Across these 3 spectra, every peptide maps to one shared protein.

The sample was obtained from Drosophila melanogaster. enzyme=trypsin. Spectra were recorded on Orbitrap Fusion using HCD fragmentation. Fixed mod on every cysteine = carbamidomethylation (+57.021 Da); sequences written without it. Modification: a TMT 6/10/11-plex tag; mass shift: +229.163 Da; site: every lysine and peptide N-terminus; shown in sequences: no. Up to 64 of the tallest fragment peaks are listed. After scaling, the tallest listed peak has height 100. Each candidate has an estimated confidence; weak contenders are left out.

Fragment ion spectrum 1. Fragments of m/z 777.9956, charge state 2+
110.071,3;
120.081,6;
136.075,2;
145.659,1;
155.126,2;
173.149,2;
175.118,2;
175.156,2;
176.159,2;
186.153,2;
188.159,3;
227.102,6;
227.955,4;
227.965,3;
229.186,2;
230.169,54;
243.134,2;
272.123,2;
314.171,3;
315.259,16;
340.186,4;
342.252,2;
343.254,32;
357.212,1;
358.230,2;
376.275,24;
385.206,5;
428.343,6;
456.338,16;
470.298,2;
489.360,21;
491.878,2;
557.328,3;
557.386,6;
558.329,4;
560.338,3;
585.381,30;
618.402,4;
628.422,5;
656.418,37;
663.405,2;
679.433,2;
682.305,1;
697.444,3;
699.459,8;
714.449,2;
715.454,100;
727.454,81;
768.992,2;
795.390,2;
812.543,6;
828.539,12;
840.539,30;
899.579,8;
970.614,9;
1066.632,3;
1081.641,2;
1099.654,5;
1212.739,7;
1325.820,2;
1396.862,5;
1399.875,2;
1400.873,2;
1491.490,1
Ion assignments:
m/z 227.102: PE internal
m/z 230.169: whole tag
m/z 243.134: LE internal
m/z 272.123: EAA internal
m/z 314.171: LEA internal
m/z 315.259: a(1)
m/z 340.186: IPE internal
m/z 343.254: b(1)
m/z 376.275: y(1)
m/z 385.206: LEAA internal
m/z 428.343: a(2)
m/z 456.338: b(2)
m/z 489.360: y(2)
m/z 557.386: a(3)
m/z 585.381: b(3)
m/z 618.402: y(3)
m/z 628.422: a(4)
m/z 656.418: b(4)
m/z 697.444: y(4)-H2O
m/z 699.459: a(5)
m/z 715.454: y(4)
m/z 727.454: b(5)
m/z 768.992: p-H2O²⁺
m/z 812.543: a(6)
m/z 828.539: y(5)
m/z 840.539: b(6)
m/z 899.579: y(6)
m/z 970.614: y(7)
m/z 1066.632: b(8)
m/z 1081.641: y(8)-H2O
m/z 1099.654: y(8)
m/z 1212.739: y(9)
Peptide matches: {"LLEAAIPELK": "confident, 99%"}

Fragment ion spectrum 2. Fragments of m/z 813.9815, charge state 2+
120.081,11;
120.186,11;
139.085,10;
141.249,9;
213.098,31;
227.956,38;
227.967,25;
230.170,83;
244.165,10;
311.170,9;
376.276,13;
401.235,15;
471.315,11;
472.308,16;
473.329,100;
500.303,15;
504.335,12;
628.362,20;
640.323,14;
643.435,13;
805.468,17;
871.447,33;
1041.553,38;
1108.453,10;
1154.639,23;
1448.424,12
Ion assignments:
m/z 230.170: whole tag
m/z 376.276: y(1)
m/z 401.235: b(2)
m/z 472.308: a(3)
m/z 473.329: y(2)
m/z 500.303: b(3)
m/z 628.362: b(4)
m/z 643.435: y(4)
m/z 805.468: p-NH3²⁺
m/z 871.447: b(6)
m/z 1041.553: b(8)
m/z 1154.639: b(9)
Peptide matches: {"NGVQENLGLPK": "confident, 99%"}

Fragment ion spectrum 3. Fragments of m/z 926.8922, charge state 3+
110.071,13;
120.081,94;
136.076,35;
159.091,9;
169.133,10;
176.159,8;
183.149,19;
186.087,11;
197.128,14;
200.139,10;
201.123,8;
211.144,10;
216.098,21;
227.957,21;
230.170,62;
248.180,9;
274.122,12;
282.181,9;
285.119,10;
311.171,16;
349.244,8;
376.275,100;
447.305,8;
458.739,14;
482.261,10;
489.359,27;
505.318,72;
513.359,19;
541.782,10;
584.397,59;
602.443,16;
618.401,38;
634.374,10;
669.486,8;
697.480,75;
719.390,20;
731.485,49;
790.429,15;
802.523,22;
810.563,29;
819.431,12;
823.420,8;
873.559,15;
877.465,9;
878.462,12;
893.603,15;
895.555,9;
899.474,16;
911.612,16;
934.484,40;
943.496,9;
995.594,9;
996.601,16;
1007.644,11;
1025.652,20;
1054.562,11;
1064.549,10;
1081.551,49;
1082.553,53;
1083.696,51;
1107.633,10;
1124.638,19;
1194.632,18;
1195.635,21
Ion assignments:
m/z 230.170: whole tag
m/z 282.181: PIA internal
m/z 311.171: NPV internal
m/z 376.275: y(1)
m/z 482.261: PIAAE internal
m/z 489.359: y(2)
m/z 513.359: b(3)
m/z 584.397: b(4)
m/z 602.443: y(3)
m/z 669.486: a(5)
m/z 697.480: b(5)
m/z 731.485: y(4)
m/z 802.523: y(5)
m/z 810.563: b(6)
m/z 873.559: y(6)
m/z 893.603: b(7)-H2O
m/z 911.612: b(7)
m/z 1007.644: b(8)-H2O
m/z 1025.652: b(8)
m/z 1083.696: y(8)
Peptide matches: {"ALVAIITNPVNTCVPIAAEILK": "confident, 99%"}

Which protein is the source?
Malate dehydrogenase, mitochondrial (Mdh2, Q9VEB1).

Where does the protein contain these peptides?
ALVAIITNPVNTCVPIAAEILK (135-156), NGVQENLGLPK (297-307), LLEAAIPELK (315-324).

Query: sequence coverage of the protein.
43 of 336 residues, which is 13%.